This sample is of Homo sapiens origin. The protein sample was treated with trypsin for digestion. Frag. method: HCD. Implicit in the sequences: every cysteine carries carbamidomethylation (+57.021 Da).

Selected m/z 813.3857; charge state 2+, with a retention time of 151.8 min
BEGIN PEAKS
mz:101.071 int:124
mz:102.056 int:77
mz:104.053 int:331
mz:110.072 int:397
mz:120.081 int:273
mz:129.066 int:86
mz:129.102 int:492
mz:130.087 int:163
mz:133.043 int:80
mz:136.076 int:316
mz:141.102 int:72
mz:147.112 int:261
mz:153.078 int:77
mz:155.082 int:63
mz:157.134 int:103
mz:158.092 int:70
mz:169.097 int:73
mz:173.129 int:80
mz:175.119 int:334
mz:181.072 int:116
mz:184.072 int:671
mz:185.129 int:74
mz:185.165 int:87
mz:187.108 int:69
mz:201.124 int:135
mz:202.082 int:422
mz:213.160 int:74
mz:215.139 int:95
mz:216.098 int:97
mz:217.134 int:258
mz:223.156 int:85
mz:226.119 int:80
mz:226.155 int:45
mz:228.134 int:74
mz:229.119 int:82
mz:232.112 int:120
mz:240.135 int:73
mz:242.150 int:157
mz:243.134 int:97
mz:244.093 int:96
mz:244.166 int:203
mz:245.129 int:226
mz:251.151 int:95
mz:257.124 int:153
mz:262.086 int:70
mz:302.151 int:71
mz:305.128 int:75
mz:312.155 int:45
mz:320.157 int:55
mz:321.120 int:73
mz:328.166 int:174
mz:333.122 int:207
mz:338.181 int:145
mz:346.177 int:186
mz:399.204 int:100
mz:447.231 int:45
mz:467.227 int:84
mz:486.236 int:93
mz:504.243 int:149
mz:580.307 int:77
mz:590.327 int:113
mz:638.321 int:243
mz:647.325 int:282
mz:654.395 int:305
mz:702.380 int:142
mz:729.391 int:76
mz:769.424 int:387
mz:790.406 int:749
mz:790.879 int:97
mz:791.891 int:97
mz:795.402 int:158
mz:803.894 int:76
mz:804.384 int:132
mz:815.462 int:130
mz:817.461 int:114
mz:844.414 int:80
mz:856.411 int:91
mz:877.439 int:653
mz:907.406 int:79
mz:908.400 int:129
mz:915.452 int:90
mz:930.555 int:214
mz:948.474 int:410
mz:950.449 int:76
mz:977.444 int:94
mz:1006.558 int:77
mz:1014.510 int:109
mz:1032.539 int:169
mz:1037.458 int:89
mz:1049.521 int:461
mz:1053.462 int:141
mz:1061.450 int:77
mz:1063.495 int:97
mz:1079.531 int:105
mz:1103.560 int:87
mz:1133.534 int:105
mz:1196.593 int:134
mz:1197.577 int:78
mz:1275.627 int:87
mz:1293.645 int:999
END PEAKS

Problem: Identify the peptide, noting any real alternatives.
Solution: (carb)-SAMPFTASPASSTTAR (very high)

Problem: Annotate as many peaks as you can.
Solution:
175.119 y(1)
790.406 y(8)
877.439 y(9)
948.474 y(10)
1049.521 y(11)
1196.593 y(12)
1293.645 y(13)
647.325 y(13)++
202.082 b(2)
333.122 b(3)
158.092 y(1)-NH3
1275.627 y(13)-H2O
638.321 y(13)-H2O++
184.072 b(2)-H2O
305.128 a(3)
804.384 p-H2O++
328.166 int(PFT-H2O)
346.177 int(PFT)
504.243 int(PFTAS)
104.053 immonium M
120.081 immonium F

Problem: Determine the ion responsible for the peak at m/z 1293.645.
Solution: The peak at m/z 1293.645 comes from y(13), that is, the last 13 residues (PFTASPASSTTAR), charge 1+.

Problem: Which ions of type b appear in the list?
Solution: b2 and b3.

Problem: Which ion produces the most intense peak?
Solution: The peak at m/z 1293.645 is the ion y(13), which here means the last 13 residues (PFTASPASSTTAR), charge 1+.

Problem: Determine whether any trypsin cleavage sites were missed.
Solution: No site was missed.